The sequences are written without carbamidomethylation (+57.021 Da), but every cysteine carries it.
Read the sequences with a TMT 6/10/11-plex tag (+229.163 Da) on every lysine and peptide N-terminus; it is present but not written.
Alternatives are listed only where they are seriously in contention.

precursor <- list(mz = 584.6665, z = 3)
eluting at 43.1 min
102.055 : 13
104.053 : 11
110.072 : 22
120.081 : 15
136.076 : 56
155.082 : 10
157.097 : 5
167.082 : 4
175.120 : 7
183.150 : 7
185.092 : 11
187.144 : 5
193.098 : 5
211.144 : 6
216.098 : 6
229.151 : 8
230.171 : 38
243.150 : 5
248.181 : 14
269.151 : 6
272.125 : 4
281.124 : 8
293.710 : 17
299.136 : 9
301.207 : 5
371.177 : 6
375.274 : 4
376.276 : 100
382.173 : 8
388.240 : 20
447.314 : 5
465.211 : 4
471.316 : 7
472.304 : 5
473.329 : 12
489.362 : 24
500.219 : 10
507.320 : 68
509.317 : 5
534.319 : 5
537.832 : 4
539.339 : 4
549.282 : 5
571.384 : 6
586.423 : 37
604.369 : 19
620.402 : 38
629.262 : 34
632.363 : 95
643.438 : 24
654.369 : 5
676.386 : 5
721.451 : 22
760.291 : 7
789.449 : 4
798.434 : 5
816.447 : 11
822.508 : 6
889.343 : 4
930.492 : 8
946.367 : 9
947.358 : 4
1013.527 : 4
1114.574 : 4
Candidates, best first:
1. ASPFPSNTTLMK	very strong
Chemical formula: C73[13C]8H132N16[15N]2O22S
Explained intensity: 54%
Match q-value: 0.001
Precursor neutral mass: 1750.978 Da
Ions assigned: 104.053 = immonium M, 120.081 = immonium F, 157.097 = internal-SP-CO, 167.082 = internal-SP-H2O, 185.092 = internal-SP, 216.098 = internal-NT, 230.171 = whole tag, 281.124 = internal-PSN-H2O, 299.136 = internal-PSN, 301.207 = b1, 376.276 = y1, 388.240 = b2, 507.320 = y2, 604.369 = a4, 620.402 = y3, 632.363 = b4, 721.451 = y4, 798.434 = b6-H2O, 816.447 = b6, 930.492 = b7, 1013.527 = b8-H2O, 1114.574 = b9-H2O

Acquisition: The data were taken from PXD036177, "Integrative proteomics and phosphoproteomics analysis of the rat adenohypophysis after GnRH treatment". Organism of origin: Rattus norvegicus. Sample conditions: material: adenohypophysis; multiplexed conditions: negative control and GnRH (gonadorelin) treated. Digest: trypsin. Fragmentation was carried out by HCD, with Q Exactive HF as the instrument.